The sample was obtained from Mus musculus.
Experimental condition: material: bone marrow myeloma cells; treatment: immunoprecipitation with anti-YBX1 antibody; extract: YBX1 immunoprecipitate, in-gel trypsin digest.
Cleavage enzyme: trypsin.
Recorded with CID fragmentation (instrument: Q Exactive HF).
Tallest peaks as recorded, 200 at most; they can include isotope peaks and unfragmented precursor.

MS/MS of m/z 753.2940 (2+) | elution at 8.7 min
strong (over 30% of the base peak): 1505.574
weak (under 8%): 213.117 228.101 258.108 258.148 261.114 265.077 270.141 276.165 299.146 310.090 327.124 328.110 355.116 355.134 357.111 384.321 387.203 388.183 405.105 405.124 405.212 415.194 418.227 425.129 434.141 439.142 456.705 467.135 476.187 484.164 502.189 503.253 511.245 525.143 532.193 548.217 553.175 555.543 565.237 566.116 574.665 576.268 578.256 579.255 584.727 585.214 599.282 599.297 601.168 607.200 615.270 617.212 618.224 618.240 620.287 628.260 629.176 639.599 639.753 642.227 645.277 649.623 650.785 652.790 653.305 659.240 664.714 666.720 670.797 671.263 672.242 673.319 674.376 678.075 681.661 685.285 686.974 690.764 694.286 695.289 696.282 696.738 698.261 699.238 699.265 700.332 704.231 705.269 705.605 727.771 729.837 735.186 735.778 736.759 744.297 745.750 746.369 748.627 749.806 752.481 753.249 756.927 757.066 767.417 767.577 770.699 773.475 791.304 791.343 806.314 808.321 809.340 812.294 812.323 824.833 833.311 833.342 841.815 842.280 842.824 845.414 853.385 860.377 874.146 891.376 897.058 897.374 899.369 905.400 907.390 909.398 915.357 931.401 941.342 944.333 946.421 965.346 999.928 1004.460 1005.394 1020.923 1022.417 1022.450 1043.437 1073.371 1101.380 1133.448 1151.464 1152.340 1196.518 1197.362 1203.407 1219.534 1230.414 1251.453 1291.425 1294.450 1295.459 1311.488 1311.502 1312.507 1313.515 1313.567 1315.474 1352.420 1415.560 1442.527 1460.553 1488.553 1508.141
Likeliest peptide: (cam)-HC(cam)EDVNEC(cam)ETR, 25%; H(cam)C(cam)EDVNEC(cam)ETR, 15%; anything else, 60%
The fragments leave the site open.
Peak identities, taking the likeliest candidate: 276.165 [y2], 327.124 [a2], 355.116 [b2], 388.183 [y3-NH3], 405.212 [y3], 484.164 [b3], 565.237 [y4], 607.200 [b9-NH3 2+], 694.286 [y5], 808.321 [y6], 812.294 [b6], 907.390 [y7], 941.342 [b7], 1005.394 [y8-NH3], 1022.417 [y8], 1133.448 [y9-H2O], 1151.464 [y9], 1230.414 [b9], 1294.450 [y10-NH3], 1295.459 [y10-NH3 iso1], 1311.488 [y10], 1505.574 [precursor]